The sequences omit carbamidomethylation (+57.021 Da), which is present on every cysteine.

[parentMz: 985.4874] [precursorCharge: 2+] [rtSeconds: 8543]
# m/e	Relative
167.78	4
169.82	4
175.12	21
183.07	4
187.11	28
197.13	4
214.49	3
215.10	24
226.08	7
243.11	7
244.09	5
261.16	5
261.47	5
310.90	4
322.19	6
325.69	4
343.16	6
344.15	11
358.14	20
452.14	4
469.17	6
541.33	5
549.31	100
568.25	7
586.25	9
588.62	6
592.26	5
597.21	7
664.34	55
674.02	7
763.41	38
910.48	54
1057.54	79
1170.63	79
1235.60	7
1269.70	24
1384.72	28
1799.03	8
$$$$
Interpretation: DVENQDVLFFVDNIFR, probability 0.99
Modified residues: none
Molecular formula: C90H132N22O28
Calculated mass: 1968.9581 Da
Explained intensity: 86%
Cleavages seen: 12 of 15
Precursor neutral mass: 1968.960 Da
Residues whose order the peaks leave open: D1-V2, N4-Q5, N13-I14
What each peak is: 175.12 -> y1, 187.11 -> a2, 215.10 -> b2, 226.08 -> EN-H2O internal, 243.11 -> NQ internal, 244.09 -> EN internal, 261.16 -> LF internal, 322.19 -> y2, 343.16 -> VEN internal, 344.15 -> b3, 358.14 -> NQD internal, 549.31 -> y4, 586.25 -> b5, 664.34 -> y5, 763.41 -> y6, 910.48 -> y7, 1057.54 -> y8, 1170.63 -> y9, 1269.70 -> y10, 1384.72 -> y11

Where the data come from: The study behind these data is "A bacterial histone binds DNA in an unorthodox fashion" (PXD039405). Conditions of this sample: organism: Bdellovibrio bacteriovorus; material: cells; extract: whole cell extract; method: Q Exactive, HCD, 120 min gradient. The proteins had been digested by trypsin. Ion dissociation was performed by HCD.